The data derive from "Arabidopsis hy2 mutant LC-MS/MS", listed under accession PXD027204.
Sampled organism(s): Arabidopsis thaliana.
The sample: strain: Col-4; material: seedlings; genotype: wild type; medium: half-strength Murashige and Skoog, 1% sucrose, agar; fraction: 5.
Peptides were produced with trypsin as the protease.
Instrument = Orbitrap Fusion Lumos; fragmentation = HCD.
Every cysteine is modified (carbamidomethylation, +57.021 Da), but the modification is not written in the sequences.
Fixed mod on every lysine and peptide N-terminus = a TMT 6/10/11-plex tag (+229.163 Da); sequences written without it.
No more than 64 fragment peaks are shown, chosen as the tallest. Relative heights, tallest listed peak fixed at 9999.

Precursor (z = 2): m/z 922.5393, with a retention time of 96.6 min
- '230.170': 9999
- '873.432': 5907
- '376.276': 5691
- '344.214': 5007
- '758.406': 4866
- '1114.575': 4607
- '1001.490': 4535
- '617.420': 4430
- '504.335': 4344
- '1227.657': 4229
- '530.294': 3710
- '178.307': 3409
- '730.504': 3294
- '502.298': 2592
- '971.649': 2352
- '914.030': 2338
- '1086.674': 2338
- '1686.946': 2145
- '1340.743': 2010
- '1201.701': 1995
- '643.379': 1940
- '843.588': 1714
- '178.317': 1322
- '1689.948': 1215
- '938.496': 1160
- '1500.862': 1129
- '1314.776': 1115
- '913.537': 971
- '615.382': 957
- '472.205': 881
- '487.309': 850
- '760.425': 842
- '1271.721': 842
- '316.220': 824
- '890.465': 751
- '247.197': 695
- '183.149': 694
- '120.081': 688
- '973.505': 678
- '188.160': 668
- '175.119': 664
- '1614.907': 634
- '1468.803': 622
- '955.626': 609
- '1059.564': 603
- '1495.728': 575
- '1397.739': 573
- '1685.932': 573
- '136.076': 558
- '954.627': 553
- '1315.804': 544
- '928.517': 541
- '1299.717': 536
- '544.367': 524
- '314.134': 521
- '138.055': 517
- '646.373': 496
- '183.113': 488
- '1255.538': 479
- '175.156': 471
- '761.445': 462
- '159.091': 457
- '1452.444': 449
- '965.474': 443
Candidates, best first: {"NWLDDQLLLQK": "high, 99%"}
Modified residues: only the fixed ones
Error: +1.7 ppm
Matched intensity: 77%
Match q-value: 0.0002
Stretches of unproven order: none
Fragment matches: 159.091 (immonium W) | 230.170 (whole tag) | 316.220 (a1) | 344.214 (b1) | 376.276 (y1) | 472.205 (internal-LDDQ) | 487.309 (y2-NH3) | 502.298 (a2) | 504.335 (y2) | 530.294 (b2) | 615.382 (a3) | 617.420 (y3) | 643.379 (b3) | 730.504 (y4) | 758.406 (b4) | 843.588 (y5) | 873.432 (b5) | 913.537 (p-H2O(2+)) | 914.030 (p-NH3(2+)) | 954.627 (y6-NH3) | 955.626 (y6-NH3+i) | 971.649 (y6) | 1001.490 (b6) | 1086.674 (y7) | 1114.575 (b7) | 1201.701 (y8) | 1227.657 (b8) | 1314.776 (y9) | 1340.743 (b9) | 1468.803 (b10) | 1500.862 (y10)